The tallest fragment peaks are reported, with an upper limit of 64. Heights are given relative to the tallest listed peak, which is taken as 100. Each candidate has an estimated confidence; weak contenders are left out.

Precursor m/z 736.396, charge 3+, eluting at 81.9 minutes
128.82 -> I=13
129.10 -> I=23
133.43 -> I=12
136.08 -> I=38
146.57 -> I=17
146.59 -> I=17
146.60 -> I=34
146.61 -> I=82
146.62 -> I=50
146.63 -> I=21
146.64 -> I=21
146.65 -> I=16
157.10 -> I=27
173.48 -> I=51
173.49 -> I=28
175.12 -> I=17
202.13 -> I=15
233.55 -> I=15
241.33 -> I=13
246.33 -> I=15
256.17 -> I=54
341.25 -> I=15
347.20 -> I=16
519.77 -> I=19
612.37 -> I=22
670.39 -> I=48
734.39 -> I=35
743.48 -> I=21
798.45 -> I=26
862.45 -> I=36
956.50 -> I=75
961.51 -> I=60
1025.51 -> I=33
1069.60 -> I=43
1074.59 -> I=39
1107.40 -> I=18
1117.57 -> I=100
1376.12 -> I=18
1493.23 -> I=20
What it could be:
* KVLGVDQSEILYQAM(+15.99)DIIR - 90%
Formula: C97H163N25O31S | Theoretical neutral mass: 2206.1668 Da | Share of listed intensity explained: 40% | Backbone bonds with an ion: 8 of 18 | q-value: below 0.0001 | Protein's organism: Homo sapiens | Neutral mass: 2206.166 Da
Ion assignments:
128.82 -> I=13 "?"
129.10 -> I=23 "?"
133.43 -> I=12 "?"
136.08 -> I=38 "imm Y"
146.57 -> I=17 "?"
146.59 -> I=17 "?"
146.60 -> I=34 "?"
146.61 -> I=82 "?"
146.62 -> I=50 "?"
146.63 -> I=21 "?"
146.64 -> I=21 "?"
146.65 -> I=16 "?"
157.10 -> I=27 "?"
173.48 -> I=51 "?"
173.49 -> I=28 "?"
175.12 -> I=17 "y1"
202.13 -> I=15 "?"
233.55 -> I=15 "?"
241.33 -> I=13 "?"
246.33 -> I=15 "?"
256.17 -> I=54 "?"
341.25 -> I=15 "b3"
347.20 -> I=16 "?"
519.77 -> I=19 "?"
612.37 -> I=22 "b6"
670.39 -> I=48 "y6-CH4SO"
734.39 -> I=35 "y6"
743.48 -> I=21 "?"
798.45 -> I=26 "y7-CH4SO"
862.45 -> I=36 "y7"
956.50 -> I=75 "b9"
961.51 -> I=60 "y8-CH4SO"
1025.51 -> I=33 "y8"
1069.60 -> I=43 "b10"
1074.59 -> I=39 "y9-CH4SO"
1107.40 -> I=18 "?"
1117.57 -> I=100 "?"
1376.12 -> I=18 "?"
1493.23 -> I=20 "?"

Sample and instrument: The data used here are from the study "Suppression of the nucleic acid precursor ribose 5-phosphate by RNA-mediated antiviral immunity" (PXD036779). Sampled organism(s): Homo sapiens. GFP-Trap capture from RIPA lysates; TCEP/CAA reduction-alkylation, trypsin digestion; nanoLC on Acclaim PepMap C18 (50 cm), 98 min gradient; Orbitrap Fusion Tribrid, DDA; Byonic search for phosphosites. Sample conditions: strain: HEK293 (PKR suppressed); material: cells; time: 48 h after transfection; extract: GFP-Trap pull-down, tryptic digest. Proteolysis: trypsin. Acquisition instrument: Orbitrap Fusion.